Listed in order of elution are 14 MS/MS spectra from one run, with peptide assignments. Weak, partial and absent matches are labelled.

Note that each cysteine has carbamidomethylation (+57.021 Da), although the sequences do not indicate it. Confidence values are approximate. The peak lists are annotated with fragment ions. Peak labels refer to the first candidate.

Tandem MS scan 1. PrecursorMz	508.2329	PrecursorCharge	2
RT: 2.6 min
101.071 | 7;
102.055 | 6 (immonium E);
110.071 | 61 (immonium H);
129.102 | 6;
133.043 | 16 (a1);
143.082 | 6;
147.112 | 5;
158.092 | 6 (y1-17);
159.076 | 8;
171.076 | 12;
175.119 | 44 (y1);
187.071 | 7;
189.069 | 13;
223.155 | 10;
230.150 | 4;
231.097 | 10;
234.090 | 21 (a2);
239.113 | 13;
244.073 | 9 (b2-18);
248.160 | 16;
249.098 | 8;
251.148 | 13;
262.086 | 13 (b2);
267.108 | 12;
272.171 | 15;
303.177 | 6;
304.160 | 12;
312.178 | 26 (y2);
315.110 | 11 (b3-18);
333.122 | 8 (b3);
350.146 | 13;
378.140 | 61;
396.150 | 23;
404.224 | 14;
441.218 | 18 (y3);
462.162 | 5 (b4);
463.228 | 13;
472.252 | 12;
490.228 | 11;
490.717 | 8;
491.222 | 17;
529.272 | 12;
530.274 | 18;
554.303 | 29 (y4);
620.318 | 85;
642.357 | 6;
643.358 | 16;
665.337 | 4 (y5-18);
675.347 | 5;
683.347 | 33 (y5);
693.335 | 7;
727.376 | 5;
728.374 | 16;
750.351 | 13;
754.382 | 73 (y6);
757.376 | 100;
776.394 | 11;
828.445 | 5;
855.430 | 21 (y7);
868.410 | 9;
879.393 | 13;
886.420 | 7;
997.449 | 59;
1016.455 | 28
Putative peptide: CTAEIEHR
How sure: confident, 99%

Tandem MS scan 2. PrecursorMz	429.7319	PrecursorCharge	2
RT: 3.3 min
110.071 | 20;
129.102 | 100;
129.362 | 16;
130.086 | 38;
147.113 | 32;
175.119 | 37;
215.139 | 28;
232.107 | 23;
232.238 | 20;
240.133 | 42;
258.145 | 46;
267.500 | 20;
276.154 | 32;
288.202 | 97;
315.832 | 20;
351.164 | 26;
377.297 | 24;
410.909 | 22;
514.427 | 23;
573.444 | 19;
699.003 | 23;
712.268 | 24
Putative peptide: unknown

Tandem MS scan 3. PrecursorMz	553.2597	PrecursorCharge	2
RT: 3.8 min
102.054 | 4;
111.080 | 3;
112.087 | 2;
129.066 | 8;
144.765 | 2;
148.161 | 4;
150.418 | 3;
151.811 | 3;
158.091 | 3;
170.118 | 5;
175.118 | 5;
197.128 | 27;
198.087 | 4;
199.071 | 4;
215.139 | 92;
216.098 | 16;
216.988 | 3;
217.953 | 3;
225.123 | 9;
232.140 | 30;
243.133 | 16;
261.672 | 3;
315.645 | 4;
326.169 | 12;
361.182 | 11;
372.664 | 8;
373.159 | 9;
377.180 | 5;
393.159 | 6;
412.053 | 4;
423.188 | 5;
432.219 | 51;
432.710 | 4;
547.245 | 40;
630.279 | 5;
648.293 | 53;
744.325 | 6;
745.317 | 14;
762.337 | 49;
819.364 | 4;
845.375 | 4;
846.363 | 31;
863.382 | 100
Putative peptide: no peptide assigned

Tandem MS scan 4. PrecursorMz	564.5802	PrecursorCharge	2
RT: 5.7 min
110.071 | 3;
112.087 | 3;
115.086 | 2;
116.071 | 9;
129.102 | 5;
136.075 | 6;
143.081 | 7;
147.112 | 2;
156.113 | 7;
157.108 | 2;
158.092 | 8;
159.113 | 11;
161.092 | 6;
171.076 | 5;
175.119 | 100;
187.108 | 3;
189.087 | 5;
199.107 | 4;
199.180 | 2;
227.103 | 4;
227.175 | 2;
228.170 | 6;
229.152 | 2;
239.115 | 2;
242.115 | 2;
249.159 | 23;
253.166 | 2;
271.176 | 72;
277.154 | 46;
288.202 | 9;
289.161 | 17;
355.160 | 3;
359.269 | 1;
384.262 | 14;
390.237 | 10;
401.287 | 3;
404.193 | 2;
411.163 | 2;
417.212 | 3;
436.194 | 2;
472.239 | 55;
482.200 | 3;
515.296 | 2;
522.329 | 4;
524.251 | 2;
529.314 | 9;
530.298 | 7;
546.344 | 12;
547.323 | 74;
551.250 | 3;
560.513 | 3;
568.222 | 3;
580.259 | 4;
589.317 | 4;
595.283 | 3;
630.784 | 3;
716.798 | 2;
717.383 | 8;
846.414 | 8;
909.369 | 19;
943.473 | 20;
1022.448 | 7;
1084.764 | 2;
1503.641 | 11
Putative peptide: no peptide assigned

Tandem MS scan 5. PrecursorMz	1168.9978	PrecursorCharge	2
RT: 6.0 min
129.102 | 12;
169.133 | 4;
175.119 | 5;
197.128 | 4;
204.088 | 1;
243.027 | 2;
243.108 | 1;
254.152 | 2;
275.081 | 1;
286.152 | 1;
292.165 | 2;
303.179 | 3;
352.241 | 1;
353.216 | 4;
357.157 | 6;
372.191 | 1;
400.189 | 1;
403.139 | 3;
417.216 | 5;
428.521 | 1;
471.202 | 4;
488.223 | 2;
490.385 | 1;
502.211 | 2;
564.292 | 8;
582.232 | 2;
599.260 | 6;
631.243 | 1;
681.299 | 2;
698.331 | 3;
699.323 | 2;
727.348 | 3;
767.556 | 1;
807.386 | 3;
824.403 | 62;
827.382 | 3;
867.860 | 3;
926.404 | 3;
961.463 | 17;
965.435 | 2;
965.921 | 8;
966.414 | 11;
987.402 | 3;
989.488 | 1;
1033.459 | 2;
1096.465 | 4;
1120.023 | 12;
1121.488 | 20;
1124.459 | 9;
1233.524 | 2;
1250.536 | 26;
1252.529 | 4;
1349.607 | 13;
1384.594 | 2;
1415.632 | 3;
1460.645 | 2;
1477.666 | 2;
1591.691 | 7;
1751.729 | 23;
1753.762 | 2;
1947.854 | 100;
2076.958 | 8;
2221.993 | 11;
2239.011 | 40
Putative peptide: unidentified

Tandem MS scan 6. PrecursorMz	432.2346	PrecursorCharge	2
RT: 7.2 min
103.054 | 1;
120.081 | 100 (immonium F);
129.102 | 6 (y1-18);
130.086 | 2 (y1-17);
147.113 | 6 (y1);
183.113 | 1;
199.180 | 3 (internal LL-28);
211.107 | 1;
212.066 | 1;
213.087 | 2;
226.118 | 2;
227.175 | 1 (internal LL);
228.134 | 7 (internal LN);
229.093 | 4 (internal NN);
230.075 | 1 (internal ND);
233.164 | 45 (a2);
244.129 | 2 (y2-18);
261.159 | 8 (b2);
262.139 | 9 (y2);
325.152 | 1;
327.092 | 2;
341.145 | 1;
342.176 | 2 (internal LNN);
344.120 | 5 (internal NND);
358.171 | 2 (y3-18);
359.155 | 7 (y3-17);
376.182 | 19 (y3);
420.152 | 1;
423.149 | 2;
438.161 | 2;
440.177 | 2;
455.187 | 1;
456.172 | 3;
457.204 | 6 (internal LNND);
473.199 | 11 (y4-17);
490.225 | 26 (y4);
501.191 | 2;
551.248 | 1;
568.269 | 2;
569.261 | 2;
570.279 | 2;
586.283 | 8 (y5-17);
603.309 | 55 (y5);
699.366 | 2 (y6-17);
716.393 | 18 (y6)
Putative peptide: FLLNNDK
How sure: fairly confident, 95%

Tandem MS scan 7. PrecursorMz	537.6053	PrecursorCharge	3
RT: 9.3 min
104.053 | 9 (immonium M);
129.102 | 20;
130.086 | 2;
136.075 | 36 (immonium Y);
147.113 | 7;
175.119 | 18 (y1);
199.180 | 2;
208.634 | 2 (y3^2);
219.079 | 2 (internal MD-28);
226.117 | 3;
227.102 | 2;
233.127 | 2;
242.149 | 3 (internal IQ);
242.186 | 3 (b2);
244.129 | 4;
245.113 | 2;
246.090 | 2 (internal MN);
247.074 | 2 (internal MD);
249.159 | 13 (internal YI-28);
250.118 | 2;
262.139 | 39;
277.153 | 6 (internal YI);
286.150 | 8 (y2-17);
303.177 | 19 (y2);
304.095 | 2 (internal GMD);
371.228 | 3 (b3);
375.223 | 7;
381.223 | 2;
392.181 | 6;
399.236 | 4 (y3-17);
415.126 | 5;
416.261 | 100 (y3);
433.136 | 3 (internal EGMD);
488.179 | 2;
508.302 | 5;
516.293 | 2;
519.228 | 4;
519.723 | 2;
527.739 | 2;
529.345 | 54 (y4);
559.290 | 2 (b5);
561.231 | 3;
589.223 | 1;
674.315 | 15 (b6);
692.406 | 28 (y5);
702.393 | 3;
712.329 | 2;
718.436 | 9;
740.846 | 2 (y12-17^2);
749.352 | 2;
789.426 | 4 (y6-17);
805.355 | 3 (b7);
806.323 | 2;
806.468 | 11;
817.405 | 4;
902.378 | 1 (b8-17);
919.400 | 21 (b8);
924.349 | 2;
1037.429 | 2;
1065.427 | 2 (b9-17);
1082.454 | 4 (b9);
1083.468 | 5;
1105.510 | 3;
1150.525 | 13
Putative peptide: IKEGMDMNYIIQR
How sure: confident, 98%

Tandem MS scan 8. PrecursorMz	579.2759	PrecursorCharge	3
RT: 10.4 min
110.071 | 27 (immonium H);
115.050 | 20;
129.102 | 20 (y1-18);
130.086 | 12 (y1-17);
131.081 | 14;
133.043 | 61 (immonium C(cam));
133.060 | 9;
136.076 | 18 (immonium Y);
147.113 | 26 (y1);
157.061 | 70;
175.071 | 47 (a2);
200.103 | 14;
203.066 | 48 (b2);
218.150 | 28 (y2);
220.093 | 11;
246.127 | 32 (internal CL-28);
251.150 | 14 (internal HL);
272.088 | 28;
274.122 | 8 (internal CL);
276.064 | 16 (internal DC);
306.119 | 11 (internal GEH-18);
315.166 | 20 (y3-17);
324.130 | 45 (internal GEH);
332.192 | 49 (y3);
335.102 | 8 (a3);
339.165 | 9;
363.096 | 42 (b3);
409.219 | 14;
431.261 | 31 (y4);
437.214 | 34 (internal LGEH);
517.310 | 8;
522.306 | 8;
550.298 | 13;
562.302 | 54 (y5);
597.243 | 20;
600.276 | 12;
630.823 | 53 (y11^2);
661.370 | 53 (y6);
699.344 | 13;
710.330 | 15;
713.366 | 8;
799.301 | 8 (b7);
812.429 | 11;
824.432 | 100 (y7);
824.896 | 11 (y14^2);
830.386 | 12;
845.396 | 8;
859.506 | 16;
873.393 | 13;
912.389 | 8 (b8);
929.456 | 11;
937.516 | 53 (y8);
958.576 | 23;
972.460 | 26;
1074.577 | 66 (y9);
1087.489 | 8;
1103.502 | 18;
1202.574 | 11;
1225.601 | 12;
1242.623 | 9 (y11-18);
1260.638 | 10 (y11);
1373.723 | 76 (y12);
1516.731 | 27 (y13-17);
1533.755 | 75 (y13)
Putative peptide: SDCLGEHLYVMVNAK
How sure: confident, 99%

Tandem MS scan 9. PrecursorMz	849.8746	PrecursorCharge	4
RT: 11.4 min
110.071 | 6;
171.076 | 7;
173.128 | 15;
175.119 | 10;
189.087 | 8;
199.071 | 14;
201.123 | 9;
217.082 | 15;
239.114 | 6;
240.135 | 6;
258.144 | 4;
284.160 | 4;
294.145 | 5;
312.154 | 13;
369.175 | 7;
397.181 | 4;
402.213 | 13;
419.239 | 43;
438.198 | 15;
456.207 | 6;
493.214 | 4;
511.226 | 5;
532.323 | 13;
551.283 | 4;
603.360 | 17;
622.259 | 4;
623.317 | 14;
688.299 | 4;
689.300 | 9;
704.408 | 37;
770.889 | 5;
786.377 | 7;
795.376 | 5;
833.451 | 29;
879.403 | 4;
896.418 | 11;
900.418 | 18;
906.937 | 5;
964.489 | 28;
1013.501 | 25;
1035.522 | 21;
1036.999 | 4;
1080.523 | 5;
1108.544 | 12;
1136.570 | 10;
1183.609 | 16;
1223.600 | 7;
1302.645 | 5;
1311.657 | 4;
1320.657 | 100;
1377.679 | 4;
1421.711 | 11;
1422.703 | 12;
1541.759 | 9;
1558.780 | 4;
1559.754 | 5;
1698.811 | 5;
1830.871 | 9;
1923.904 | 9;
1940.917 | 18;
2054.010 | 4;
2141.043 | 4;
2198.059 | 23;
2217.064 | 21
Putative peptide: no peptide assigned

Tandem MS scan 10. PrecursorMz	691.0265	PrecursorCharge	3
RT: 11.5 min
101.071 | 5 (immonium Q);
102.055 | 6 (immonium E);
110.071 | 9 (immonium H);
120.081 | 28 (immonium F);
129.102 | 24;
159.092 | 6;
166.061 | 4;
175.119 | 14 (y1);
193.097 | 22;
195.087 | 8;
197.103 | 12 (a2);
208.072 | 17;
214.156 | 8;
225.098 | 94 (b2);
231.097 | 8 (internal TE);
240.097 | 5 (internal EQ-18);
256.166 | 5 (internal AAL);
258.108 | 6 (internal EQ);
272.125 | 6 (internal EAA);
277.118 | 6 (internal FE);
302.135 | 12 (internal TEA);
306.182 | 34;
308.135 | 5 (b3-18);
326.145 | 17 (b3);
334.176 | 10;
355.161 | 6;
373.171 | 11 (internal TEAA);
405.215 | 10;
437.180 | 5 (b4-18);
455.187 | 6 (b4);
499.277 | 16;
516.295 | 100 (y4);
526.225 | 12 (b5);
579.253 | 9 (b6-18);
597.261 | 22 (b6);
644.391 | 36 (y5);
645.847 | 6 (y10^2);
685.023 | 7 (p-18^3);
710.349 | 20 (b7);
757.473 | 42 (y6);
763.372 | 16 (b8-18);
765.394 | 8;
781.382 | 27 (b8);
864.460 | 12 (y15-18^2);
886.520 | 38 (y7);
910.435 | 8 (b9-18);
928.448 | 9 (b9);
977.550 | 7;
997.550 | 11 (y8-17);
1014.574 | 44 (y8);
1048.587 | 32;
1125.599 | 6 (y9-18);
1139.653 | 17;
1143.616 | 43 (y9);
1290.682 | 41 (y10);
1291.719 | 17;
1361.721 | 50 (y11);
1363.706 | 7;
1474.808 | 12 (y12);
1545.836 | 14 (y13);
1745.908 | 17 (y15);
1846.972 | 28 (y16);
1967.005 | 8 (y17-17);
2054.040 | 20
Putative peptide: SHTEAALAFEQELKPLMR
How sure: confident, 99%

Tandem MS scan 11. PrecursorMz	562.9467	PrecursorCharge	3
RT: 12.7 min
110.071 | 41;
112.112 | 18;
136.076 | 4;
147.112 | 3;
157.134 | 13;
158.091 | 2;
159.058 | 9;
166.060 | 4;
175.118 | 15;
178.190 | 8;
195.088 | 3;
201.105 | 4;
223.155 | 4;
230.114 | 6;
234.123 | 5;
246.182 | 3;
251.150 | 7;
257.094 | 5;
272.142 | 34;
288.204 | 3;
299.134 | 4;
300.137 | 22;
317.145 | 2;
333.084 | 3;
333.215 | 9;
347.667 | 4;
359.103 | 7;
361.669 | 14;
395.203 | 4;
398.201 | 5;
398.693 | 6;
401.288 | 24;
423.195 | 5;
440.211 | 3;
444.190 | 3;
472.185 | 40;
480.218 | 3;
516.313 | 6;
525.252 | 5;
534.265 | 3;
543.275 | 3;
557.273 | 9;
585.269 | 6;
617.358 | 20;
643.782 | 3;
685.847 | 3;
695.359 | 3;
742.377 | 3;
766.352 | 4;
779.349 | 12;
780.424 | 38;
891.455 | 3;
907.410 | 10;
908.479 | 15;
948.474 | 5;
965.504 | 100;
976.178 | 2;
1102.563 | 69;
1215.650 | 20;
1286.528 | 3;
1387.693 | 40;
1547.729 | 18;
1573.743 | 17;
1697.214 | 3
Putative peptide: no reliable match

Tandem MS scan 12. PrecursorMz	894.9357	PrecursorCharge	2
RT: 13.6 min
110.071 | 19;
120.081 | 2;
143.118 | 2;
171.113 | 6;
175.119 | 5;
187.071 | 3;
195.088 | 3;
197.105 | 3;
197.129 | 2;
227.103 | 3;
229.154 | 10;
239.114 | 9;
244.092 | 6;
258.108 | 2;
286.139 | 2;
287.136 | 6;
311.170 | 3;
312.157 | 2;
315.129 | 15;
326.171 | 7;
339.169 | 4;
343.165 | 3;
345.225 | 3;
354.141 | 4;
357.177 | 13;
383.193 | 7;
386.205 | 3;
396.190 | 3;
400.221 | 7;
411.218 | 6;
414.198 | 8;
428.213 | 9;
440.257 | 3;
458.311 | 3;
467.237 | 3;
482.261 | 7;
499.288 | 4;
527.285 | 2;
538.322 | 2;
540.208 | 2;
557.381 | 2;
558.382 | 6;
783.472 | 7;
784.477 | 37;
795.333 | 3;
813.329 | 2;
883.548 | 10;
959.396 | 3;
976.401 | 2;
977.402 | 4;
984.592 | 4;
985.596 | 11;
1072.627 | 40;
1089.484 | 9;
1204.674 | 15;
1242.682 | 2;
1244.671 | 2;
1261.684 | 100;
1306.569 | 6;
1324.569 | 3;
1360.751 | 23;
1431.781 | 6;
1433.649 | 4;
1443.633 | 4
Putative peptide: none found

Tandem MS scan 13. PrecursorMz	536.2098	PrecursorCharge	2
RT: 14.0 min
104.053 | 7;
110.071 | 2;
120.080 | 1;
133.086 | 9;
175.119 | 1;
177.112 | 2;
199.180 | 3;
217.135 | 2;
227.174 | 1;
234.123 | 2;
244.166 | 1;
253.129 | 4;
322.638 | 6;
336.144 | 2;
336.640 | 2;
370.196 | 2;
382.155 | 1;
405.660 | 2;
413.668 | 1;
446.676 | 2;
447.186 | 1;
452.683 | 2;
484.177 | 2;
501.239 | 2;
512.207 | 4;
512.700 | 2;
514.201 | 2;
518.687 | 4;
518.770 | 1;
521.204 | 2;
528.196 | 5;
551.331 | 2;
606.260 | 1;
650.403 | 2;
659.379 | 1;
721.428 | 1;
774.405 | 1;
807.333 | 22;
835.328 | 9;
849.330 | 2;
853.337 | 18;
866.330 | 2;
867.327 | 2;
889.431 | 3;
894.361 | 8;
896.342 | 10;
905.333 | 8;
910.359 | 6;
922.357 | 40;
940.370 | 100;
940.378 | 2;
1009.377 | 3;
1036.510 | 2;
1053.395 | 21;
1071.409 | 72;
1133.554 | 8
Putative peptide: no reliable match

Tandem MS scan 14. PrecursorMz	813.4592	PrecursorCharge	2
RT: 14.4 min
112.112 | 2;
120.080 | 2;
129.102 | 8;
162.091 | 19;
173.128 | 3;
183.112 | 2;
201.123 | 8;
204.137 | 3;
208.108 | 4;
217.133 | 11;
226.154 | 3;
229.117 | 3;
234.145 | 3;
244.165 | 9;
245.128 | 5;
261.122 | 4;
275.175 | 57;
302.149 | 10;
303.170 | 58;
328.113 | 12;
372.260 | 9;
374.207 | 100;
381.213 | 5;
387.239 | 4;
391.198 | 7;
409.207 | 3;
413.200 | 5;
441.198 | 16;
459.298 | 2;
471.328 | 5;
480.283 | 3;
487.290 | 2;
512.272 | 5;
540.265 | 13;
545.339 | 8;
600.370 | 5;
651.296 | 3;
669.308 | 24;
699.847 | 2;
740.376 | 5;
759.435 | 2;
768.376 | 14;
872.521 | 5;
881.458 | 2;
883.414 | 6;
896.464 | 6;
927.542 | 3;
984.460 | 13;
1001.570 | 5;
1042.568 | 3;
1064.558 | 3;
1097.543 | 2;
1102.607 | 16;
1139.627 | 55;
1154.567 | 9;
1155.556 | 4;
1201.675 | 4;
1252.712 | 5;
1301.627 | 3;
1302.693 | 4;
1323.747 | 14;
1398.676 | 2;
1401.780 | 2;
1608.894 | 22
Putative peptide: no peptide assigned

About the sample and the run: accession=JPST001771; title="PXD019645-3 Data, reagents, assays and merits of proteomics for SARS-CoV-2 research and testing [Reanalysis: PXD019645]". The sample: material: cells. Digestion of the proteins employed trypsin. Data were collected on Orbitrap Fusion Lumos.